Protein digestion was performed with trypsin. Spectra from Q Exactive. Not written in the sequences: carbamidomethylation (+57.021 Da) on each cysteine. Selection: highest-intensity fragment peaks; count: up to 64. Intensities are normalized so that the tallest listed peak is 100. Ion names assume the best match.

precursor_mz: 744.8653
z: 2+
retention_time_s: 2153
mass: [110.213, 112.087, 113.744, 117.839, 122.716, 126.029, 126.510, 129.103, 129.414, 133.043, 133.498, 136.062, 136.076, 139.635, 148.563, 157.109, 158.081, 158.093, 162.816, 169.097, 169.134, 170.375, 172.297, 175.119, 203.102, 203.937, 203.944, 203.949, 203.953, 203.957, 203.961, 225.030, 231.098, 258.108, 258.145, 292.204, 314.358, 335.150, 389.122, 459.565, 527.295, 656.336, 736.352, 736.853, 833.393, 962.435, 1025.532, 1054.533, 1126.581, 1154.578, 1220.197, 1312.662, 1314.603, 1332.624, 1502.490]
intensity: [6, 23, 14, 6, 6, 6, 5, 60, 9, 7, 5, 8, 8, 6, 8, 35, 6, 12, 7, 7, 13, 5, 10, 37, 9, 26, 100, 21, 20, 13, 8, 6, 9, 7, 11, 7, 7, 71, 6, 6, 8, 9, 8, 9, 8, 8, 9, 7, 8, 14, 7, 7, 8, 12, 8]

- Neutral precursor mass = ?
  The calculation (m/z − 1.00728) × 2 returns 1487.716 Da.

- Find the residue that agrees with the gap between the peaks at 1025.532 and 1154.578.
  For a gap of 129.046, the match is glutamate (E), with residue mass 129.043.

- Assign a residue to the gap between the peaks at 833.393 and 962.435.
  The gap equals 129.042 and corresponds to glutamate (E), which has a residue mass of 129.043.

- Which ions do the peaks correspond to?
  m/z 175.119: y1 +R
m/z 335.150: y2 +C
m/z 833.393: y6
m/z 962.435: y7 +E
m/z 1332.624: y10 +QIE
m/z 527.295: b4
m/z 656.336: b5 +E
m/z 1025.532: b8 +QLQ
m/z 1154.578: b9 +E
m/z 1314.603: b10 +C
m/z 157.109: y1-H2O
m/z 158.093: y1-NH3
m/z 1126.581: a9
m/z 736.352: precursor-NH3++
m/z 112.087: R-NH3 immonium
m/z 133.043: C(cam) immonium
m/z 736.853: precursor-NH3++ isotope

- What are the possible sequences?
  RQIEEQLQECR [0.99]